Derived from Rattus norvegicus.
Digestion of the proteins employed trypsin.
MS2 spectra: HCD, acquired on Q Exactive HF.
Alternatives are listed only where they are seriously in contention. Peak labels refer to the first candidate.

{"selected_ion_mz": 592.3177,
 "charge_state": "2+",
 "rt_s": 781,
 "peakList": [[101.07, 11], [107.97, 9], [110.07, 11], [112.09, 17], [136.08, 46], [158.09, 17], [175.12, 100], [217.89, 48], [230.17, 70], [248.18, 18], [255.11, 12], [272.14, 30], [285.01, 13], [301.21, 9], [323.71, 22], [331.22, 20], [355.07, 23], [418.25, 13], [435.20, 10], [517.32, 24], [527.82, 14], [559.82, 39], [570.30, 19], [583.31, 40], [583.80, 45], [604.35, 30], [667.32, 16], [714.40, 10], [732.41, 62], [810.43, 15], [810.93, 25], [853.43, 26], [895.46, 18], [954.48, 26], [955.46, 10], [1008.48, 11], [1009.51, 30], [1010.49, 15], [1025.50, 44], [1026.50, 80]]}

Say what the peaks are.
175.12 -> y1 +R; 667.32 -> y5; 853.43 -> y7 +SV; 331.22 -> b1 +(tmt)-T; 418.25 -> b2 +S; 517.32 -> b3 +V; 604.35 -> b4 +S; 732.41 -> b5 +Q; 895.46 -> b6 +Y; 1009.51 -> b7 +N; 158.09 -> y1-NH3; 272.14 -> y2-NH3; 435.20 -> y3-NH3; 714.40 -> b5-H2O; 583.31 -> precursor-H2O²⁺; 583.80 -> precursor-NH3²⁺; 101.07 -> immonium Q; 112.09 -> immonium R-NH3; 136.08 -> immonium Y; 230.17 -> cleaved tag

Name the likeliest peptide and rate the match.
(tmt)-TSVSQYNR (very strong)

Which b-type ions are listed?
b1, b2, b3, b4, b5, b6 and b7.

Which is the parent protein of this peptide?
Dedicator of cytokinesis 11 (Dock11, A0A0G2JV16), residues 1279 to 1286.